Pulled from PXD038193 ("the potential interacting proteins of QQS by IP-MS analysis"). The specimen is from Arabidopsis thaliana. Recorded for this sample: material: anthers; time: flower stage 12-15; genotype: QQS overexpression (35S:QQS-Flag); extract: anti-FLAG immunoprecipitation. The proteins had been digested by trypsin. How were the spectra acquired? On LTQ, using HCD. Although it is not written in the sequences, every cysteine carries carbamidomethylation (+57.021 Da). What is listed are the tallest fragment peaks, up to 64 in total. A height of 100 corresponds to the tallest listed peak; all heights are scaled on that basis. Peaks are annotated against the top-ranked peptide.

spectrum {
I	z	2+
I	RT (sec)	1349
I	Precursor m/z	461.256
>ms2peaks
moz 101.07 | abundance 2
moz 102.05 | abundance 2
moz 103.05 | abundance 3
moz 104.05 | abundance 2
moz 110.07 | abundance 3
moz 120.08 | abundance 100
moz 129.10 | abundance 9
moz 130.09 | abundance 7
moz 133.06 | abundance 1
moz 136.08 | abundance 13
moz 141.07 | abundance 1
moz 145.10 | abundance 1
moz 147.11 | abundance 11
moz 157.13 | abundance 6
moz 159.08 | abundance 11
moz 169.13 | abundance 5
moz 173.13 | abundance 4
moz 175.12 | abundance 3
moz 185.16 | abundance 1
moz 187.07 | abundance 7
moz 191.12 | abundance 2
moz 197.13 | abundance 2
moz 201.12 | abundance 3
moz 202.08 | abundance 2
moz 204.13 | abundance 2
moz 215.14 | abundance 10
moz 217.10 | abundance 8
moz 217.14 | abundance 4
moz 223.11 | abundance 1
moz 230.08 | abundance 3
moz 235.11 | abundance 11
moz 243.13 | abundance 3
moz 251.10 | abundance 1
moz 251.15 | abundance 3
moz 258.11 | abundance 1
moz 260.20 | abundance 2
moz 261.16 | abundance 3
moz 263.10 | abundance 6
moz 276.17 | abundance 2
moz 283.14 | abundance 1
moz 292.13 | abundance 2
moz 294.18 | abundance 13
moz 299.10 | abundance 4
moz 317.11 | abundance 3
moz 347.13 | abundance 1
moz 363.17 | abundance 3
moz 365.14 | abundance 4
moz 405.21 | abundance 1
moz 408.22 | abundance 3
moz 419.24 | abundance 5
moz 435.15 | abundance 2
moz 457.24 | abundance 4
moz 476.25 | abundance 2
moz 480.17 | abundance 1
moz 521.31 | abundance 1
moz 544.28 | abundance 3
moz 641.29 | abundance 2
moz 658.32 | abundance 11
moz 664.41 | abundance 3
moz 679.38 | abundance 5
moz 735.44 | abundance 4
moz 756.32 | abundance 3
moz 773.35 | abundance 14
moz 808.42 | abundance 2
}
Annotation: y1 at 147.11 | y2 at 260.20 | y5 at 664.41 | y6 at 735.44 | b2 at 187.07 | b3 at 258.11 | y1-H2O at 129.10 | y1-NH3 at 130.09 | a2 at 159.08 | imm(Q) at 101.07 | imm(Y) at 136.08
Possible identities:
1. DAAYQIIK (prob. 55%)
2. LEGTIGFGK (prob. 10%)
3. none of these (prob. 35%)
The evidence is split between these peptides.
Precursor neutral mass: 920.497 Da